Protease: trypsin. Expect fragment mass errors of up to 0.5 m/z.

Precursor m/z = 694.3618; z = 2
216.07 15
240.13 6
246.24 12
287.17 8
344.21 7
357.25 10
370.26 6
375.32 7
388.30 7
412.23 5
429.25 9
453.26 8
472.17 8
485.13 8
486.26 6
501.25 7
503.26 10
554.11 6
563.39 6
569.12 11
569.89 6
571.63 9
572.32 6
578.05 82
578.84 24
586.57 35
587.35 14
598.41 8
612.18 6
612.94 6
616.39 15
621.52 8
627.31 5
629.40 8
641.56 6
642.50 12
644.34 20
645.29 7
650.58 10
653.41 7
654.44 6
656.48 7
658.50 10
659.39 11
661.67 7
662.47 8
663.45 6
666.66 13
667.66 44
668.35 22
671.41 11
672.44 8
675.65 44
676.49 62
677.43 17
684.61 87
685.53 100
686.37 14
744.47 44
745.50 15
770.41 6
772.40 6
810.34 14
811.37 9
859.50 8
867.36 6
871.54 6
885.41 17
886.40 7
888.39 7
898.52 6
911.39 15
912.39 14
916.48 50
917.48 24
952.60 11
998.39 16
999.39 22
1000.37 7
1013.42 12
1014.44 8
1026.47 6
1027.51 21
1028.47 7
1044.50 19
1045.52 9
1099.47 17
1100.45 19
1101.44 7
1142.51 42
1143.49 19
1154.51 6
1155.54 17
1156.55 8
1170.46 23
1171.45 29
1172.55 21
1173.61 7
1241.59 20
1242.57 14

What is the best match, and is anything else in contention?
1. SQQQGDKLQEVK (confident, 99%)

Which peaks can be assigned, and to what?
246.24 (y2+); 375.32 (y3+); 503.26 (y4+); 616.39 (y5+); 744.47 (y6+); 859.50 (y7+); 916.48 (y8+); 1044.50 (y9+); 586.57 (y10++); 216.07 (b2+); 344.21 (b3+); 472.17 (b4+); 644.34 (b6+); 772.40 (b7+); 885.41 (b8+); 1013.42 (b9+); 1142.51 (b10+); 1241.59 (b11+); 898.52 (y8-H2O+); 1026.47 (y9-H2O+); 1027.51 (y9-NH3+); 1154.51 (y10-H2O+); 1155.54 (y10-NH3+); 627.31 (b6-NH3+); 867.36 (b8-H2O+); 501.25 (a5+); 685.53 (parent-H2O++); 645.29 (b6+ isotope); 745.50 (y6+ isotope); 886.40 (b8+ isotope); 917.48 (y8+ isotope); 1014.44 (b9+ isotope); 1028.47 (y9-NH3+ isotope); 1045.52 (y9+ isotope); 1143.49 (b10+ isotope); 1156.55 (y10-NH3+ isotope); 1242.57 (b11+ isotope)

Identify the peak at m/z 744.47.
At m/z 744.47: y6+, corresponding to the last 6 residues (KLQEVK), charge 1+.

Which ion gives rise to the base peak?
The signal at m/z 685.53 corresponds to parent-H2O++, namely the whole peptide after loss of water.

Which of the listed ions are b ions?
b2, b3, b4, b6, b7, b8, b9, b10 and b11.